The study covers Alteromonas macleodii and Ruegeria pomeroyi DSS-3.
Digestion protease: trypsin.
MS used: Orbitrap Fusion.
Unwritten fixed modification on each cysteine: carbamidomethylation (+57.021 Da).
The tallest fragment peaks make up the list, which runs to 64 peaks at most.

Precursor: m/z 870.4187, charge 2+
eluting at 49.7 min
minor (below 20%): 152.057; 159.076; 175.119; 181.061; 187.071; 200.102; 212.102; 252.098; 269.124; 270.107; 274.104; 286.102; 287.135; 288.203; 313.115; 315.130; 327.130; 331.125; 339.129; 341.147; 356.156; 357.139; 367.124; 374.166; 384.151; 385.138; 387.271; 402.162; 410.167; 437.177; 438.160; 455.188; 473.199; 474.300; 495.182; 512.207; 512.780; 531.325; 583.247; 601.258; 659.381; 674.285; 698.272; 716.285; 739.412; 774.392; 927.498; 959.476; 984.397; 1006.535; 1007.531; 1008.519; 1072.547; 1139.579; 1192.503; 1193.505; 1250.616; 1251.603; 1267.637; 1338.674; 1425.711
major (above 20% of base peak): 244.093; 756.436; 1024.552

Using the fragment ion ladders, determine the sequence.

The precursor sits at m/z 870.4187 with charge 2+, so the neutral mass is 1738.823 Da.

From the C-terminus, the y series, with water plus one proton (19.018) as its origin:
y1 175.119: +156.101 = R
y2 288.203: +113.084 = L/I
y3 387.271: +99.068 = V
y4 474.300: +87.029 = S
y5 531.325: +57.025 = G
y6 659.381: +128.056 = Q
y7 756.436: +97.055 = P
y9 927.498: +171.062 = possibly G + N
y10 1024.552: +97.054 = P
y11 1139.579: +115.027 = D
y12 1267.637: +128.058 = Q
y13 1338.674: +71.037 = A
y14 1425.711: +87.037 = S
Intact peptide (MH+) less the final y ion: 314.12 = possibly Q + W

The b series is read from the N-terminus and starts from a proton (1.007):
b 244.093: +243.086 = possibly D + Q, or E + N, or G + W
b 315.130: +71.037 = A
b 402.162: +87.032 = S
b 473.199: +71.037 = A
b 601.258: +128.059 = Q
b 716.285: +115.027 = D
b 984.397: +268.112 = possibly H + M

Reading, N- to C-terminus: [243.086 Da]ASAQDP[171.062 Da]PQGSVLR (unresolved stretches are given as masses). Any L could be I.

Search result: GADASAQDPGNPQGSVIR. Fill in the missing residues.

- GAD: calculated 243.086, observed 243.086
- GN: calculated 171.064, observed 171.062
The peptide's calculated mass is 1738.823 Da.

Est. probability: 99%
Fragment annotation:
internal AS 159.076
y1 175.119
internal AD 187.071
internal AQ 200.102
internal NP 212.102
b3 244.093
internal PGN 269.124
internal DPG 270.107
internal DAS 274.104
a4 287.135
y2 288.203
b4 315.130
internal QDP 341.147
a5 374.166
b5-H2O 384.151
y3 387.271
b5 402.162
b6-H2O 455.188
b6 473.199
y4 474.300
y10 2+ 512.780
y5 531.325
b7-H2O 583.247
b7 601.258
y6 659.381
b8-H2O 698.272
b8 716.285
y7-NH3 739.412
y7 756.436
y9 927.498
b11 984.397
y10-H2O 1006.535
y10-NH3 1007.531
y10 1024.552
y11 1139.579
y12-NH3 1250.616
y12 1267.637
y13 1338.674
y14 1425.711